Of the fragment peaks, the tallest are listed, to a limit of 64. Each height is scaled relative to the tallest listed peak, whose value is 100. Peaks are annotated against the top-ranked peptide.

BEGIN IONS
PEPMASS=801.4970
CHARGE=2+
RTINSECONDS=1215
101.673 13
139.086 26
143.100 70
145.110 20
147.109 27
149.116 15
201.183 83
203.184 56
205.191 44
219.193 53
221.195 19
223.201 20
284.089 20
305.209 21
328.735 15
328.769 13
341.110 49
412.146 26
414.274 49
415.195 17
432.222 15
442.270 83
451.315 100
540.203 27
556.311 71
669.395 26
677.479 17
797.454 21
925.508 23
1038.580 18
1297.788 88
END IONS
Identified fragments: 305.209 (cleaved tag), 414.274 (a1), 442.270 (b1), 451.315 (y1), 556.311 (b2), 669.395 (b3), 677.479 (y3), 797.454 (b4), 925.508 (b5), 1038.580 (b6)
Peptide call: [+304.2054]-HNIQQLLK[+304.2054]
How sure: leaning
Alternatives: [+304.2054]-HNIQQILK[+304.2054] (doubtful)

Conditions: Digestion was done with trypsin. Tandem mass spectra were obtained on Q Exactive.